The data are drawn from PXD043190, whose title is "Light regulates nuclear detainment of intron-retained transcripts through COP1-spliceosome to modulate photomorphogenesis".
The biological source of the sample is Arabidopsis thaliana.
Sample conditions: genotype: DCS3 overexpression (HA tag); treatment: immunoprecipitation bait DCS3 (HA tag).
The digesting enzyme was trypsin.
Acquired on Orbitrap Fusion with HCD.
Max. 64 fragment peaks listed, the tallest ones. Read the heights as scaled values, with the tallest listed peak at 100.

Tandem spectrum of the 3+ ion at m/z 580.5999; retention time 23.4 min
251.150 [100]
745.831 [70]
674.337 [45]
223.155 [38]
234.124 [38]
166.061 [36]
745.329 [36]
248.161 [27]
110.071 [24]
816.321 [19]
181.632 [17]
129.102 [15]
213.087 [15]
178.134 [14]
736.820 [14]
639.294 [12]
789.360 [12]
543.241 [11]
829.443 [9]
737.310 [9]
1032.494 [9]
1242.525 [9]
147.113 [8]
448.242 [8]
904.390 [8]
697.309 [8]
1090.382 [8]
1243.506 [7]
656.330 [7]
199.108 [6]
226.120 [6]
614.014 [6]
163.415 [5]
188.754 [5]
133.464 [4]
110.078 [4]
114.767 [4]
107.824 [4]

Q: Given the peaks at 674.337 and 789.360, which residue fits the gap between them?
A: The interval measures 115.023 and matches aspartate (D), residue mass 115.027.

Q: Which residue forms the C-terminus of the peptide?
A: Lysine, written K.

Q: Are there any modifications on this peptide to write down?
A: No modifications to list.

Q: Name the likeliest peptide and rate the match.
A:
- LHPDMNKDDPEAETK (prob. 0.99)

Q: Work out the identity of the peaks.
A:
- H immonium, 110.071
- y1-H2O, 129.102
- y1, 147.113
- PD internal, 213.087
- a2, 223.155
- y2, 248.161
- b2, 251.150
- y4, 448.242
- y11++, 639.294
- y6-H2O, 656.330
- y6, 674.337
- y13-NH3++, 736.820
- y13++, 745.329
- y7, 789.360
- y8, 904.390
- y9, 1032.494

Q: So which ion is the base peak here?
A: m/z 251.150, ion b2, the first 2 residues (LH), charge 1+.

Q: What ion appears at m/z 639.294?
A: The ion at m/z 639.294 is y11++, corresponding to the last 11 residues (MNKDDPEAETK), charge 2+.

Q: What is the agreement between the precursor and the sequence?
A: Calculated m/z 580.6017 implies an error of -3.1 ppm.